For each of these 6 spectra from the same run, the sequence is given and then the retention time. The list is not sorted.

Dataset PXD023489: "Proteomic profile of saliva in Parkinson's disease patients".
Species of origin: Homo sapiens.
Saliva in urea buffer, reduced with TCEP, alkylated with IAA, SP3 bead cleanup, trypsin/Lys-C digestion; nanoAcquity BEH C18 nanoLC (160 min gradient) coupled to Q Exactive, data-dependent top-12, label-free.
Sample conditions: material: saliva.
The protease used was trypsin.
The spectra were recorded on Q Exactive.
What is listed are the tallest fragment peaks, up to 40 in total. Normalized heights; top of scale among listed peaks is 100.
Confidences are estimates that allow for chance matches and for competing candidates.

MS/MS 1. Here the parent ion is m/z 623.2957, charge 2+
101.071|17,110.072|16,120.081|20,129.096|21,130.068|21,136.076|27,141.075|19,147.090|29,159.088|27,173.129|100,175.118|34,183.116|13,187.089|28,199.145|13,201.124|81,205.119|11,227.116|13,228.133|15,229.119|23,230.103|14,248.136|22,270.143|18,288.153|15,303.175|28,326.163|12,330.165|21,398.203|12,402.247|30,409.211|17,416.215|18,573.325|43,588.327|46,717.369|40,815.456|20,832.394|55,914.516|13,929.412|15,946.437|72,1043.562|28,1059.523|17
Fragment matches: {"y1 +R": 175.118, "y2 +Q": 303.175, "y3 +V": 402.247, "y4 +W": 588.327, "y5 +E": 717.369, "y6 +D": 832.394, "y7 +N": 946.437, "y8 +L": 1059.523, "y7-NH3": 929.412, "Imm-Q": 101.071}
Best candidate: ADLNDEWVQR (prob. 0.99)
Retention time: 64.8 min

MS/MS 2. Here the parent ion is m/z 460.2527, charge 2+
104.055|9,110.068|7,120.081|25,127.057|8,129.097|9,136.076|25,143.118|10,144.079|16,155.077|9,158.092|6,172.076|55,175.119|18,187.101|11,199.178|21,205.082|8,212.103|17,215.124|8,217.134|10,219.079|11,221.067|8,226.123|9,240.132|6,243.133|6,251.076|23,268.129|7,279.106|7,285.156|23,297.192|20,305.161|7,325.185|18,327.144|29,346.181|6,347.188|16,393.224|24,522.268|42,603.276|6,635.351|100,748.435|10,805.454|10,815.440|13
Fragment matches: {"y1 +R": 175.119, "y3 +AF": 393.224, "y4 +E": 522.268, "y5 +I": 635.351, "y6 +I": 748.435, "y7 +G": 805.454, "b3 +NGI": 285.156, "y1-NH3": 158.092, "y2-NH3": 305.161, "b3-NH3": 268.129, "a2": 144.079, "internal-IE": 243.133, "Imm-F": 120.081}
Best candidate: NGIIEAFR (prob. 0.99)
Retention time: 82.2 min

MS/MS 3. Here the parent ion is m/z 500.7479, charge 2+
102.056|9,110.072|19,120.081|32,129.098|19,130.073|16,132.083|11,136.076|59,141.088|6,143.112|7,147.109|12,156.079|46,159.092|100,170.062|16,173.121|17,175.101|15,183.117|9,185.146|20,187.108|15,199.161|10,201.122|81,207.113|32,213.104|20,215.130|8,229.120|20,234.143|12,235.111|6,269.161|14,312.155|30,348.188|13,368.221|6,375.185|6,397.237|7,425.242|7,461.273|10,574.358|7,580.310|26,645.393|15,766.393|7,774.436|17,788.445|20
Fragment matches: {"y1 +H": 156.079, "y2 +I": 269.161, "y5 +PDV": 580.310, "y6 +W": 766.393, "b2 +AY": 235.111, "a2": 207.113, "internal-PDV": 312.155, "internal-PDVI": 425.242, "Imm-H": 110.072, "Imm-Y": 136.076, "Imm-W": 159.092}
Best candidate: AYWPDVIH (prob. 0.95)
Retention time: 99.1 min

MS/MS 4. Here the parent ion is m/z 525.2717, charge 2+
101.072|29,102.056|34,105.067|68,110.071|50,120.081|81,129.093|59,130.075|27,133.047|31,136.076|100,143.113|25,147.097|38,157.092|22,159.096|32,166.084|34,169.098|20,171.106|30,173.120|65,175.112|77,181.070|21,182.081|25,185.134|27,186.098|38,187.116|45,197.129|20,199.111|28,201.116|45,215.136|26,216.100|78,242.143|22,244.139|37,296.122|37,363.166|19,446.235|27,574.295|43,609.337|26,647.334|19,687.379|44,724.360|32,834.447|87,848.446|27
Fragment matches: {"y4": 446.235, "y5 +Q": 574.295, "y6 +L": 687.379, "y7 +F": 834.447, "b2 +SQ": 216.100, "b3 +F": 363.166, "Imm-Q": 101.072, "Imm-E": 102.056, "Imm-F": 120.081}
Best candidate: SQFLQAAER (prob. 0.99)
Retention time: 48.8 min

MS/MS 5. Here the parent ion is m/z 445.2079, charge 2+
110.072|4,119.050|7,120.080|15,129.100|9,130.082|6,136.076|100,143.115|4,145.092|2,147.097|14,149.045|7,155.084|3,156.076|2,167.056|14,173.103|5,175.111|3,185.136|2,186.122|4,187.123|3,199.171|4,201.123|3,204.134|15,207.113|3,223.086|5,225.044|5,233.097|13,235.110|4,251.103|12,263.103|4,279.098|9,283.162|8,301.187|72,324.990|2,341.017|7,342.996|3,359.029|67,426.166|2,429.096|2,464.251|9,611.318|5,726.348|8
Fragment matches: {"y2 +GK": 204.134, "y3 +P": 301.187, "y4 +Y": 464.251, "y5 +F": 611.318, "y6 +D": 726.348, "b2 +YD": 279.098, "b3 +F": 426.166, "y2-H2O": 186.122, "a2": 251.103, "internal-DF-CO": 235.110, "internal-DF": 263.103, "Imm-F": 120.080, "Imm-Y": 136.076}
Best candidate: YDFYPGK (prob. 0.98)
Retention time: 60.1 min

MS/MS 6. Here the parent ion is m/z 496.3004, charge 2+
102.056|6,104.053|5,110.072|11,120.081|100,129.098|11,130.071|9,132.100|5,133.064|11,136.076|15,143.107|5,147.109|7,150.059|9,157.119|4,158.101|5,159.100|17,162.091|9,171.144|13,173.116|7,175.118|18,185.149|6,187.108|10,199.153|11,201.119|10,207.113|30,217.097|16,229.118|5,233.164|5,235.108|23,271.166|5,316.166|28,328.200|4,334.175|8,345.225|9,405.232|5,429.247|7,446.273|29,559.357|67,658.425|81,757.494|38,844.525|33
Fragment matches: {"y1 +R": 175.118, "y3 +GL": 345.225, "y4 +T": 446.273, "y5 +I": 559.357, "y6 +V": 658.425, "y7 +V": 757.494, "y8 +S": 844.525, "b2 +FS": 235.108, "b3 +V": 334.175, "y3-NH3": 328.200, "y4-NH3": 429.247, "b2-H2O": 217.097, "b3-H2O": 316.166, "a2": 207.113, "internal-SV": 187.108, "Imm-F": 120.081}
Best candidate: FSVVITGLR (prob. 0.99)
Retention time: 102.5 min